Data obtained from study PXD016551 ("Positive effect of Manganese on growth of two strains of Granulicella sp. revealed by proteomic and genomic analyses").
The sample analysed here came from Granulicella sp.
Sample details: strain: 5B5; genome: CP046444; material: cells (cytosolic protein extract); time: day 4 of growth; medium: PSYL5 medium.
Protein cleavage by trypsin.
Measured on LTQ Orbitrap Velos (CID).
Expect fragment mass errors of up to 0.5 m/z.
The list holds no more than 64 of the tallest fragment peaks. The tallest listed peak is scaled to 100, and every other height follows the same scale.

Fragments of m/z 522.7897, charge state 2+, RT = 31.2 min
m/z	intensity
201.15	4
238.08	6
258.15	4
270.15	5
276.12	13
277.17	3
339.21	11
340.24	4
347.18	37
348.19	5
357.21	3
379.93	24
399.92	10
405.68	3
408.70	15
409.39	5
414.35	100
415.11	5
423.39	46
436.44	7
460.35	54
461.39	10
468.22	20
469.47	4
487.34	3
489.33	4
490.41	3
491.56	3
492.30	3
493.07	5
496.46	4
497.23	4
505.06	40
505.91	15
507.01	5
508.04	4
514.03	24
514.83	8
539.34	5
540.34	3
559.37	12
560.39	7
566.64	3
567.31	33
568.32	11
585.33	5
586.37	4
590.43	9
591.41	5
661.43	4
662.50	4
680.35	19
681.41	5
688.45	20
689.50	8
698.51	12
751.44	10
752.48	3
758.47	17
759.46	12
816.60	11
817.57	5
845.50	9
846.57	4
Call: EVQEVLATR
Assignment confidence: 99%
Neutral mass: 1043.565 Da
Peak identities: 201.15 is a2 | 258.15 is y2-H2O | 276.12 is y2 | 339.21 is b3-H2O | 347.18 is y3 | 357.21 is b3 | 408.70 is y7 2+ | 460.35 is y4 | 461.39 is y4 isotope | 468.22 is b4-H2O | 514.03 is parent-H2O 2+ | 559.37 is y5 | 567.31 is b5-H2O | 585.33 is b5 | 680.35 is b6-H2O | 688.45 is y6 | 689.50 is y6 isotope | 698.51 is b6 | 751.44 is b7-H2O | 816.60 is y7 | 817.57 is y7 isotope